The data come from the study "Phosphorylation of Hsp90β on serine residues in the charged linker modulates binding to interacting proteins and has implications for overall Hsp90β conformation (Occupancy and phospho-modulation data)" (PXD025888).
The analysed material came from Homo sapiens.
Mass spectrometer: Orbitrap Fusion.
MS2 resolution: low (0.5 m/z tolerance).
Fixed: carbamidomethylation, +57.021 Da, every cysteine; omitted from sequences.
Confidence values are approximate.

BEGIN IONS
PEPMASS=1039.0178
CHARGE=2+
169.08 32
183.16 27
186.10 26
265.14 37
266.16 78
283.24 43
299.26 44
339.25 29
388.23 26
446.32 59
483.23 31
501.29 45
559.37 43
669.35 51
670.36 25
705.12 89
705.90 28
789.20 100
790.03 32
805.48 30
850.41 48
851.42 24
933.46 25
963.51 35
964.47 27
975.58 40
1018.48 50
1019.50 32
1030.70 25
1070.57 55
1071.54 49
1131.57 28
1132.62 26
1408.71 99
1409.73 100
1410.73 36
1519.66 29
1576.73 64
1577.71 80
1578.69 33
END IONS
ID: LGQSDPAPLQHQMDIYQK(+8.01)
Match confidence: 0.99
Alternative assignments: -
Formula: C84[13C]6H141N23[15N]2O29S
Theoretical neutral mass: 2076.0190 Da
Precursor mass error: +1.0 ppm
Explained intensity: 57%
Backbone bonds with an ion: 9 of 17
Protein match: Transketolase (TKT, P29401)
Position in protein: 187-204
Taxon: Homo sapiens
Observed mass: 2076.021 Da
Order not shown by the fragments: L1-Q3, S4-D5, P6-A7, P8-Q10, M13-D14, Q17-K18
Assigned peaks:
* 283.24 = y2
* 446.32 = y3
* 559.37 = y4
* 805.48 = y6
* 933.46 = y7
* 1070.57 = y8
* 1408.71 = y11
* 705.12 = y11++
* 1576.73 = y13
* 789.20 = y13++
* 299.26 = b3
* 501.29 = b5
* 669.35 = b7
* 265.14 = y2-H2O
* 266.16 = y2-NH3
* 483.23 = b5-H2O
* 670.36 = b7 isotope
* 1409.73 = y11 isotope